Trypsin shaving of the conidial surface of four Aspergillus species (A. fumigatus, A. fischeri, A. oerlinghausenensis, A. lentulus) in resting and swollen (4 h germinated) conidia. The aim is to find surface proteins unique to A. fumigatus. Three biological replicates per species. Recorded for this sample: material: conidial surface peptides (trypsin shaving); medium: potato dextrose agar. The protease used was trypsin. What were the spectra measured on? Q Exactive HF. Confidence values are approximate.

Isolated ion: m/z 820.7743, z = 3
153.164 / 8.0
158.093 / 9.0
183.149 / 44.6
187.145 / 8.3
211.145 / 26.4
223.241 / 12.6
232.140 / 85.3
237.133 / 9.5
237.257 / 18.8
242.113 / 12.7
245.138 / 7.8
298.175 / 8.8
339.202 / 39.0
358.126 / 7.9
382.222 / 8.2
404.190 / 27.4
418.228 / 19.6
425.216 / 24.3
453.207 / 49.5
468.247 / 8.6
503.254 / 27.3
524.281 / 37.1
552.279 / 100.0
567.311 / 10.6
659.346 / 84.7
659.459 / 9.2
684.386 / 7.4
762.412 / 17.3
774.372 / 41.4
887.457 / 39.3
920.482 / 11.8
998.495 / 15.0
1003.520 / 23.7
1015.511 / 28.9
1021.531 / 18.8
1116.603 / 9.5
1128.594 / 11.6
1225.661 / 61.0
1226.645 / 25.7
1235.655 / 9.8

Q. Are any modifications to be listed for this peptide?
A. No, none to report.

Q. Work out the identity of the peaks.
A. 232.140 [y2] | 404.190 [y4] | 503.254 [y5] | 659.346 [y7] | 774.372 [y8] | 887.457 [y9] | 1015.511 [y10] | 1128.594 [y11] | 1225.661 [y12] | 453.207 [b4] | 552.279 [b5] | 762.412 [b7] | 920.482 [b9] | 1021.531 [b10] | 1235.655 [b12] | 158.093 [y1-NH3] | 998.495 [y10-NH3] | 1003.520 [b10-H2O] | 1116.603 [b11-H2O] | 425.216 [a4] | 524.281 [a5] | 183.149 [PL-CO internal] | 211.145 [PL internal] | 237.133 [HV internal] | 298.175 [PLS internal] | 339.202 [PLQ internal] | 567.311 [PLQLD internal]

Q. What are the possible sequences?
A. SLDHVPLSATLTPLQLDGVVGDGR, 99%

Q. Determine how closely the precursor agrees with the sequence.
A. The calculated m/z equals 820.7746; accordingly, the error equals -0.4 ppm.